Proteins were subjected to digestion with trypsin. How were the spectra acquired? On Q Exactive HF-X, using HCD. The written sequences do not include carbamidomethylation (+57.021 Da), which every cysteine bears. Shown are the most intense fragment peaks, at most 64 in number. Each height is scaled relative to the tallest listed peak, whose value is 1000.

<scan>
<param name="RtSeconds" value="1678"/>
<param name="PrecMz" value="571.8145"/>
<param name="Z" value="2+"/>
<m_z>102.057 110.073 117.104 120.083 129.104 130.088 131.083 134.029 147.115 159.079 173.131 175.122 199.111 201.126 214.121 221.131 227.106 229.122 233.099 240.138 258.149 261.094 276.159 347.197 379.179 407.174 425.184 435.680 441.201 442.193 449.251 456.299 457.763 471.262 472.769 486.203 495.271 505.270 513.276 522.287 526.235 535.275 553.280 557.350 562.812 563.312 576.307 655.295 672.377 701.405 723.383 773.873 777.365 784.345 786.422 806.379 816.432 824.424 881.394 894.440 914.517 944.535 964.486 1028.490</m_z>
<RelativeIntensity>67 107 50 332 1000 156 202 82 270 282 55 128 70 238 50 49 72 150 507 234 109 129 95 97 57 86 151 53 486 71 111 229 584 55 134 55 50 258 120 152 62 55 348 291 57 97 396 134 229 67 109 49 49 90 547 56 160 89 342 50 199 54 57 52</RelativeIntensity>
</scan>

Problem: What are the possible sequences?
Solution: VEKNDTPAIR - high

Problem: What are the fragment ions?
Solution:
- y1, 175.122
- y4, 456.299
- y5, 557.350
- y6, 672.377
- y7, 786.422
- y8, 914.517
- y8^2, 457.763
- y9^2, 522.287
- b2, 229.122
- b4, 471.262
- y8-17^2, 449.251
- y9-18^2, 513.276
- a2, 201.126
- precursor-18^2, 562.812
- precursor-17^2, 563.312
- immonium E, 102.057

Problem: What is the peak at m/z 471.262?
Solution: m/z 471.262 is due to b4, that is, the first 4 residues (VEKN), charge 1+.